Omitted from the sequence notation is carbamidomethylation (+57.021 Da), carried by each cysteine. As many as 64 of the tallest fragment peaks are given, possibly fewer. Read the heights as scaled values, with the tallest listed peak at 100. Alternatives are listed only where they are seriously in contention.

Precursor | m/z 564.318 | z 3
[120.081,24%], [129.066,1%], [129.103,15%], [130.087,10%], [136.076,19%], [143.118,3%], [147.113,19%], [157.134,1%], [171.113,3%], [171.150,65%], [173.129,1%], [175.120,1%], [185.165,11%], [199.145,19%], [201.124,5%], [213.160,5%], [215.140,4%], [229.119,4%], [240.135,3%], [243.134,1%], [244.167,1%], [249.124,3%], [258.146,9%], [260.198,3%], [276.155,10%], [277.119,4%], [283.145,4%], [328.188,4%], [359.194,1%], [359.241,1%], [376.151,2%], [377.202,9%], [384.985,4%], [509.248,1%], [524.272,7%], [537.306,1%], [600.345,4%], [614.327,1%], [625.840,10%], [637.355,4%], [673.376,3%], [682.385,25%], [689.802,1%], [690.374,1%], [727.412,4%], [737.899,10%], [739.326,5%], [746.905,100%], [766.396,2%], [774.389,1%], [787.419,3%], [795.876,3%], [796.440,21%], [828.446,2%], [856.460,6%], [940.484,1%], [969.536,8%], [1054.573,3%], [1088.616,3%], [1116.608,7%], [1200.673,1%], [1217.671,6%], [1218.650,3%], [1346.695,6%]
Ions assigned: 147.113 (y1), 276.155 (y2), 377.202 (y3), 524.272 (y4), 637.355 (y5), 766.396 (y6), 625.840 (y10^2), 682.385 (y11^2), 746.905 (y12^2), 796.440 (y13^2), 199.145 (b2), 328.188 (b3), 129.103 (y1-H2O), 130.087 (y1-NH3), 258.146 (y2-H2O), 359.194 (y3-H2O), 673.376 (y11-H2O^2), 737.899 (y12-H2O^2), 171.150 (a2), 173.129 (internal IS-CO), 201.124 (internal IS), 215.140 (internal EI-CO), 229.119 (internal VE), 243.134 (internal EI), 249.124 (internal FT), 120.081 (Imm-F)
Rank 1: VVEISRLQEIFTEK
Match confidence: 99%
Mods: none
Molecular formula: C76H127N19O24
Calculated mass: 1689.9301 Da
Intensity explained: 74%
Cleavages seen: 10 of 13
Protein match: Syntaxin-18 (Stx18, Q8VDS8)
Protein positions: 259-272
Precursor neutral mass: 1689.932 Da

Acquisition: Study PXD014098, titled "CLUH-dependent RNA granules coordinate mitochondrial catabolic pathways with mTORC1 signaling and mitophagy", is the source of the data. The sample comes from Mus musculus. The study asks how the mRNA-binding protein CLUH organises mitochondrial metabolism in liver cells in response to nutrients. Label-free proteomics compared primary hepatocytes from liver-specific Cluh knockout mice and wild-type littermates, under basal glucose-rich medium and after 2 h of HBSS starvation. Recorded for this sample: material: primary hepatocytes; genotype: liver-specific Cluh knockout. The protease used was trypsin. Spectra were acquired by HCD fragmentation; the instrument was Q Exactive.